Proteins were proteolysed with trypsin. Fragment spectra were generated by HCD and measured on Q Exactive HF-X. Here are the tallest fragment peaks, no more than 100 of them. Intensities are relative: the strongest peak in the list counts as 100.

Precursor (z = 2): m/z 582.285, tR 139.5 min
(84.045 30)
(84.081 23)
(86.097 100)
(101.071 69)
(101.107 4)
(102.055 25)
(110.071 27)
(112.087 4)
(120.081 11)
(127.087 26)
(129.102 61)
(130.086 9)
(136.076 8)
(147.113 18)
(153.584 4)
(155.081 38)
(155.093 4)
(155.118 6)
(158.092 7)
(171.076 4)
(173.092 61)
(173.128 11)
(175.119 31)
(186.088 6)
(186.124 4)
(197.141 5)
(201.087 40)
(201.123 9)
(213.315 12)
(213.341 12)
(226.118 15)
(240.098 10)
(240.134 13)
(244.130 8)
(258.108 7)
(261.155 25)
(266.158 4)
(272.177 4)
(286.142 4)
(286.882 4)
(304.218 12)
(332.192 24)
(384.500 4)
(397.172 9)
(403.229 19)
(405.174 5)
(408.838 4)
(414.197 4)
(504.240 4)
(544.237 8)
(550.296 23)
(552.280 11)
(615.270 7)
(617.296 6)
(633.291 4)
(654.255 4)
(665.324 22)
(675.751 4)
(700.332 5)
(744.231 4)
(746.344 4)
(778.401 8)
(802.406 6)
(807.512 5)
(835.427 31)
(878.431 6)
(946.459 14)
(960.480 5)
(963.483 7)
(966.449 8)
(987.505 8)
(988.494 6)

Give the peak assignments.
| m/z | ion |
|---|---|
| 84.045 | immonium E-H2O |
| 84.081 | immonium K-NH3 |
| 86.097 | immonium L/I |
| 101.071 | immonium Q |
| 101.107 | immonium K |
| 102.055 | immonium E |
| 120.081 | immonium F |
| 129.102 | y_1-H2O |
| 130.086 | y_1-NH3 |
| 147.113 | y_1 |
| 173.092 | a_2 |
| 201.087 | b_2 |
| 244.130 | y_2-NH3 |
| 261.155 | y_2 |
| 332.192 | y_3 |
| 403.229 | y_4 |
| 405.174 | internal DFAA |
| 414.197 | internal QGLD |
| 550.296 | y_5 |
| 665.324 | y_6 |
| 778.401 | y_7 |
| 835.427 | y_8 |
| 946.459 | y_9-NH3 |
| 963.483 | y_9 |

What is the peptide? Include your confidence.
- AEQGLDFAANK (0.90)

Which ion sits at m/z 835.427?
m/z 835.427 represents y_8, namely the last 8 residues (GLDFAANK), charge 1+.

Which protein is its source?
Microtubule-associated protein (MAP2, A0A2R8P7U8, Callithrix jacchus), residues 1196 to 1206.

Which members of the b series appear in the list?
b2.